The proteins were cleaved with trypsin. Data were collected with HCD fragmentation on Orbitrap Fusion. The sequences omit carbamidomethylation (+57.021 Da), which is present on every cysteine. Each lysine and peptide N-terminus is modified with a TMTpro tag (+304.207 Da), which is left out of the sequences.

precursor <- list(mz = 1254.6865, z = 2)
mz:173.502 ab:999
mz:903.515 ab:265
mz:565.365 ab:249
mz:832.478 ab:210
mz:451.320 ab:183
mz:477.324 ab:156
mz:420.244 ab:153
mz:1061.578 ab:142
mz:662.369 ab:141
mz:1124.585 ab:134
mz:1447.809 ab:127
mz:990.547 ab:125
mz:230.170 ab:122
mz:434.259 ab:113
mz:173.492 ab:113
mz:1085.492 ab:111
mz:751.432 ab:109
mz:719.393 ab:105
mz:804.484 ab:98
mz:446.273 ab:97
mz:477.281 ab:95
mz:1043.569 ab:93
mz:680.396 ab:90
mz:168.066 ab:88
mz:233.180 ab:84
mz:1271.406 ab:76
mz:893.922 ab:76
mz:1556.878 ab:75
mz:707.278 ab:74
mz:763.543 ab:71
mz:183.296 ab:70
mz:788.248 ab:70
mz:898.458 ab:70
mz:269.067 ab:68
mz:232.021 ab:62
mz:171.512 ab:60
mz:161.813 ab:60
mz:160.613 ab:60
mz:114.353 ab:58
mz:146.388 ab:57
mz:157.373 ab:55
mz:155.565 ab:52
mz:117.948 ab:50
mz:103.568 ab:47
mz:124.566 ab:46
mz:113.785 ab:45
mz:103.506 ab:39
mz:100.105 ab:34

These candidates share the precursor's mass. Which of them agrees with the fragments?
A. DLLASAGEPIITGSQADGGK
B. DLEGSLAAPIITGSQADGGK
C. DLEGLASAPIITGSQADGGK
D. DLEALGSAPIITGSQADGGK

Choice C, DLEGLASAPIITGSQADGGK. Matched b and y fragment ions: 9 for A, 11 for B, 13 for C and 11 for D.

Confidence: 90%
Ions assigned: 903.515 is b_6, 565.365 is y_3, 832.478 is b_5, 451.320 is y_1, 420.244 is b_1, 1061.578 is b_8, 662.369 is b_3, 1124.585 is y_9, 1447.809 is y_12, 990.547 is b_7, 751.432 is y_5, 719.393 is b_4, 804.484 is a_5, 1043.569 is b_8-H2O, 680.396 is y_4